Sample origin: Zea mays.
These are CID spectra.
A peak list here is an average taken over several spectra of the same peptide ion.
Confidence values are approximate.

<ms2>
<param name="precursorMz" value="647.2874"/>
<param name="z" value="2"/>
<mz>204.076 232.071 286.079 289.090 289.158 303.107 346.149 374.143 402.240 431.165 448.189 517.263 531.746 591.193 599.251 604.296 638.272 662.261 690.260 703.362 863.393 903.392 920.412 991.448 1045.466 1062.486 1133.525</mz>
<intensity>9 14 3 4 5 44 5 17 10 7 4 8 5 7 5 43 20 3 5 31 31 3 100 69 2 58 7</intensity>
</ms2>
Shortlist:
1. C[+57.0215]AAAGC[+57.0215]VSDLNR, 99%
Mods: carbamidomethylation on C1 and carbamidomethylation on C6; Calculated monoisotopic mass: 1292.5602 Da; Matched intensity: 98%
Annotation:
920.412 y8
991.448 y9
1062.486 y10
303.107 b3
604.296 y5
863.393 y7
703.362 y6
638.272 parent-H2O^2
374.143 b4
232.071 b2
402.240 y3
204.076 a2
517.263 y4
1133.525 y11
591.193 b6
431.165 b5
531.746 y10^2
346.149 a4
289.158 y2
690.260 b7
289.090 internal AGC[+57.0215]
662.261 a7
903.392 y8-NH3
1045.466 y10-NH3